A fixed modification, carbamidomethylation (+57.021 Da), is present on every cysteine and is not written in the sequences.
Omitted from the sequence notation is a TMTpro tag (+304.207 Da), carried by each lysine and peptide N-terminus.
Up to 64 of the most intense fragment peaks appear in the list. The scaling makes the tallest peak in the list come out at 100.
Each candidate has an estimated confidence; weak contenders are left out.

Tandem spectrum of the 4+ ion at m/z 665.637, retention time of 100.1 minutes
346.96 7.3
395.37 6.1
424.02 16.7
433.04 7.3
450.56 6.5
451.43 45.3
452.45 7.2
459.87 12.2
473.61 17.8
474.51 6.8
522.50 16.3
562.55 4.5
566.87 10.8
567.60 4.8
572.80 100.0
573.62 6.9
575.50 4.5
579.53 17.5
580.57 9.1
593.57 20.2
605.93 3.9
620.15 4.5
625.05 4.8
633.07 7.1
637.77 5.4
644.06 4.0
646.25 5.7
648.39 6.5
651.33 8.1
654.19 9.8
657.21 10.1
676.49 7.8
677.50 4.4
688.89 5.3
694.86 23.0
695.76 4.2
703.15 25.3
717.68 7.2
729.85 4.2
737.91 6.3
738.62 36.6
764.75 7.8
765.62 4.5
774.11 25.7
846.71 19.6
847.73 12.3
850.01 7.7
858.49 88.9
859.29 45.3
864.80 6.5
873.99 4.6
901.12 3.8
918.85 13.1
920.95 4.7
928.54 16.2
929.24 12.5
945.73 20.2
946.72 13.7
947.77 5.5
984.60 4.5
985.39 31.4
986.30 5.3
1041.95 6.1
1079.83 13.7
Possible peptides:
1. EIEIGVPNAQDRLDILQK (confidence 0.90)
Mods: only the fixed ones | Formula: C105[13C]14H201N27[15N]4O36 | Theoretical neutral mass: 2658.5202 Da | Intensity explained: 41% | Cleavages seen: 5 of 17 | Taxon: Homo sapiens
Peaks accounted for: b5^2 at 424.02, y1 at 451.43, y1 M+1 at 452.45, b6^2 at 473.61, y12^3 at 572.80, y2 at 579.53, b3 at 676.49, b3 M+1 at 677.50, b5 at 846.71, b5 M+1 at 847.73, y12^2 at 858.49, b6 at 945.73, b6 M+1 at 946.72

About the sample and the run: This sample is of Homo sapiens origin. Human cancer cells treated with alkynylated stereoprobes; labelled proteins enriched and analysed by multiplexed chemoproteomic LC-MS/MS on Orbitrap Fusion/Eclipse. The sample: strain: Ramos; material: cells. Enzyme used for proteolysis: trypsin. Fragmentation = CID. Fragment m/z values are accurate only to about 0.5.